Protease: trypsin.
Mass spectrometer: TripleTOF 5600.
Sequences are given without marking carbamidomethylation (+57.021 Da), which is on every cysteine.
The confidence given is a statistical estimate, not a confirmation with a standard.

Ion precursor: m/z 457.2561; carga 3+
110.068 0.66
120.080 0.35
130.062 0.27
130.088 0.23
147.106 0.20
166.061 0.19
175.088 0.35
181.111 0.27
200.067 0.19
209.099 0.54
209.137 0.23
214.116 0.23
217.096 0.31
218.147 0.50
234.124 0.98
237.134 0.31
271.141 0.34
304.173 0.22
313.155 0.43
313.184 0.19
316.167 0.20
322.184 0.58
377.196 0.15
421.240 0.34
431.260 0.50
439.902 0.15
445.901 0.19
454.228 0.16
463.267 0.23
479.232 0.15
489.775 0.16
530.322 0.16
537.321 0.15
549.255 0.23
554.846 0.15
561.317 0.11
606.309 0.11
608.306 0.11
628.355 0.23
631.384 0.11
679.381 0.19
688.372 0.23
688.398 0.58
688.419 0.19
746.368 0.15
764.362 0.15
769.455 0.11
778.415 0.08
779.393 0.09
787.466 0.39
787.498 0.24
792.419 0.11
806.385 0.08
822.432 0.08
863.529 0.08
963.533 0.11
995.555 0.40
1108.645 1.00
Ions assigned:
218.147: y2
431.260: y4
530.322: y5
631.384: y6
688.398: y7
787.466: y8
995.555: y10
1108.645: y11
628.355: y12++
130.088: y1-NH3
769.455: y8-H2O
489.775: y10-NH3++
822.432: b8-H2O
234.124: a2
313.184: VNV internal
322.184: LAH internal
120.080: imm F
Peptide candidates: {"NFLAHVGTVNVAK": "99%"}
Mods: none | Explained intensity: 42% | Bond coverage: 9 of 12 | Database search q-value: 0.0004 | Order not fixed by the main ion series: A4-H5, N10-V11, A12-K13